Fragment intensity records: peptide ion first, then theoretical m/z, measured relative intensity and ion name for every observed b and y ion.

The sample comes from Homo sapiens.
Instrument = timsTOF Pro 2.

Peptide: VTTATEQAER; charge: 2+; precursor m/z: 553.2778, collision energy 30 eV
373.208 59 b4
375.199 56 y3
474.256 26 b5
503.257 49 y4
632.300 100 y5
733.348 31 y6
802.394 20 b8
804.385 52 y7
905.432 27 y8
1006.480 39 y9

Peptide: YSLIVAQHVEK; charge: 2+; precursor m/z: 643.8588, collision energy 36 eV
251.103 68 b2
364.187 36 b3
375.224 35 y3
477.271 23 b4
512.283 34 y4
576.339 39 b5
640.341 7 y5
711.378 81 y6
810.447 100 y7
923.531 39 y8
1036.615 16 y9
1123.647 10 y10

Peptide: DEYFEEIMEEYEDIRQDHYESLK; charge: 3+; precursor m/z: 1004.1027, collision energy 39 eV
245.077 37 b2
408.140 89 b3
476.271 33 y4
555.209 61 b4
588.294 44 y9^2
639.335 14 y5
644.836 35 y10^2
684.251 30 b5
702.349 56 y11^2
766.871 94 y12^2
776.394 46 y6
813.294 14 b6
848.402 30 y13^2
912.924 51 y14^2
926.378 14 b7
977.445 59 y15^2
1042.965 100 y16^2
1099.507 59 y17^2
1164.028 48 y18^2
1228.550 27 y19^2
1268.018 44 b19^2
1302.084 58 y20^2
1315.503 30 b10